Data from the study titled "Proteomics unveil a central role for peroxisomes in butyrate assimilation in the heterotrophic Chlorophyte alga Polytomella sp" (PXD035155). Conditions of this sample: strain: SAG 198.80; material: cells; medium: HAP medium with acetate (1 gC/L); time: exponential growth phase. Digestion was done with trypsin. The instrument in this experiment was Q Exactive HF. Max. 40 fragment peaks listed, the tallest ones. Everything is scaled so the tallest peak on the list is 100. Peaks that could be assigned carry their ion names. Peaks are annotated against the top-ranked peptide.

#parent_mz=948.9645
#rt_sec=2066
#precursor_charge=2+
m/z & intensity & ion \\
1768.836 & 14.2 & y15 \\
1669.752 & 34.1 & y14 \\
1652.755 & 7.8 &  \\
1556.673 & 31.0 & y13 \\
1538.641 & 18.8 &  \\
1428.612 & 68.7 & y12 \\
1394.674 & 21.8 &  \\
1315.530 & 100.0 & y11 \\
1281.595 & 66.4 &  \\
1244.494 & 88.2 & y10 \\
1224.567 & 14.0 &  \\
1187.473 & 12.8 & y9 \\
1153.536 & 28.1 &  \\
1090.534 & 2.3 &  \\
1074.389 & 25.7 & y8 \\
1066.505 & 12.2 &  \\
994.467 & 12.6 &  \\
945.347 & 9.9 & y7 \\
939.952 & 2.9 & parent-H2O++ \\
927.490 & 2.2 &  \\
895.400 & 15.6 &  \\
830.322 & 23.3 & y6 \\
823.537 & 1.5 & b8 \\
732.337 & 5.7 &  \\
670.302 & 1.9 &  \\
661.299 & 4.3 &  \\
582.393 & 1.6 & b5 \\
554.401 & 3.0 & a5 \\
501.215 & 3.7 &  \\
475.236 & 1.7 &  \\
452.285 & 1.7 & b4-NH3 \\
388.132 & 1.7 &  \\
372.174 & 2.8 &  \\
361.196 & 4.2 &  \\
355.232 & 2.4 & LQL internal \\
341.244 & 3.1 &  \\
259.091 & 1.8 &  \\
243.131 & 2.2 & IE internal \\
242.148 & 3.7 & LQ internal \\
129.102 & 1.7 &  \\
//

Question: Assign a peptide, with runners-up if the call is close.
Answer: KVLQLAGIEDC(+57.02)FTC(+57.02)SR
Reliability: 99%

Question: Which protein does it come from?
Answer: Small ribosomal subunit protein uS5 (PPAR00522_LOCUS13820, A0A7S0V6W1, Polytomella parva), residues 191 to 206.